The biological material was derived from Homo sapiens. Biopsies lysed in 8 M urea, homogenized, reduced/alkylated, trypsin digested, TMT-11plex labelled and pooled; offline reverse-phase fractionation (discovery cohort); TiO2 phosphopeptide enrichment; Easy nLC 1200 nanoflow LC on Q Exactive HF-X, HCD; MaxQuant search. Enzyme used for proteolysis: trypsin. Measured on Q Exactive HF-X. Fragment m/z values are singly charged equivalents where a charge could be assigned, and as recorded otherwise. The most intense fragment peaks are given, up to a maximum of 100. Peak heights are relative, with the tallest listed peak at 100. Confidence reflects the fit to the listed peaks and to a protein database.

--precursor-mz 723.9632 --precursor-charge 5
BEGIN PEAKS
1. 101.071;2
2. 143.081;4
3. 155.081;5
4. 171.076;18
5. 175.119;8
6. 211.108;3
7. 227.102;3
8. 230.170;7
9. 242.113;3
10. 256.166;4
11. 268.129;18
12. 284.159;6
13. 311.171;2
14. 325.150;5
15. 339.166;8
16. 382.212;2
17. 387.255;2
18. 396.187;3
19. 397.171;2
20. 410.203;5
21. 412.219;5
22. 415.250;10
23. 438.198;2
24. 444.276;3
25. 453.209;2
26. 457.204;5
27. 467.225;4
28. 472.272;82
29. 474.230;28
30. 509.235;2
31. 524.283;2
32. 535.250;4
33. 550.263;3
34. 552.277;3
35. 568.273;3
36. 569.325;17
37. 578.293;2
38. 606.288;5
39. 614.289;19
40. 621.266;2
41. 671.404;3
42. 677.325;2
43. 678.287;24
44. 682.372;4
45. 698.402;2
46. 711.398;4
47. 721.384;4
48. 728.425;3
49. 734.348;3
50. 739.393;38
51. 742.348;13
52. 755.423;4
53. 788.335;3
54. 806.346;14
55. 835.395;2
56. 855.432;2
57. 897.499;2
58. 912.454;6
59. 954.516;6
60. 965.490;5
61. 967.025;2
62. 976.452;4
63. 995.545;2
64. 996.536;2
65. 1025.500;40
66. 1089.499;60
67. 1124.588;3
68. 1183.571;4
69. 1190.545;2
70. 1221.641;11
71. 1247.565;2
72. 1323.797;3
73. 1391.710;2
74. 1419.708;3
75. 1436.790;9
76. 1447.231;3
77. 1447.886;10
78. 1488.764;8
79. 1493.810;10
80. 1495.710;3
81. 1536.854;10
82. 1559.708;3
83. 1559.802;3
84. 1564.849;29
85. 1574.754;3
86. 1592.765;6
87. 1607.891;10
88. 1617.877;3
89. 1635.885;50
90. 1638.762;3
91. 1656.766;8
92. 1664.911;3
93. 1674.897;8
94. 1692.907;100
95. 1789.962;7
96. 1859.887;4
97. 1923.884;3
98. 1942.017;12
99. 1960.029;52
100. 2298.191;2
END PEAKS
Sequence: (+229.16)-GGAGPP(+15.99)GPEGGK(+229.16)GAAGPP(+15.99)GPP(+15.99)GAAGTP(+15.99)GLQGM(+15.99)P(+15.99)GER (confidence 75%)
Identified fragments:
101.071,Q immonium
143.081,internal-AA
155.081,internal-GP
171.076,internal-P(+15.99)G
175.119,y1+
211.108,internal-PP(+15.99)
227.102,internal-PE
230.170,cleaved tag
242.113,internal-P(+15.99)GA
268.129,internal-GPP(+15.99)
284.159,internal-P(+15.99)GL
325.150,internal-GPP(+15.99)G
339.166,internal-AGPP(+15.99)
387.255,a3+
397.171,internal-P(+15.99)GPE
410.203,internal-PP(+15.99)GAA
412.219,internal-P(+15.99)GLQ
415.250,b3+
438.198,internal-P(+15.99)GPP(+15.99)G
444.276,a4+
457.204,y4-NH3+
467.225,internal-PP(+15.99)GAAG
472.272,b4+
474.230,y4+
509.235,internal-P(+15.99)GPP(+15.99)GA
535.250,internal-PP(+15.99)GPP(+15.99)G
569.325,b5+
614.289,y6-CH4SO+
621.266,y5+
678.287,y6+
682.372,b6+
698.402,internal-PEGGK(+229.16)
711.398,a7+
721.384,b7-H2O+
739.393,b7+
742.348,y7-CH4SO+
755.423,internal-PEGGK(+229.16)G
788.335,y7-H2O+
806.346,y7+
855.432,y8-CH4SO+
912.454,y9-CH4SO+
965.490,b9+
976.452,y9+
1025.500,y10-CH4SO+
1089.499,y10+
1183.571,y12-CH4SO+
1190.545,y11+
1247.565,y12+
1436.790,b12+
1493.810,b13+
1495.710,y16-CH4SO+
1536.854,a14+
1559.708,y16+
1564.849,b14+
1592.765,y33-NH3++
1607.891,a15+
1617.877,b15-H2O+
1635.885,b15+
1638.762,y17-H2O+
1656.766,y17+
1664.911,a16+
1674.897,b16-H2O+
1692.907,b16+
1789.962,b17+
1859.887,y20-CH4SO+
1923.884,y20+
1942.017,b19-H2O+
1960.029,b19+
2298.191,b23+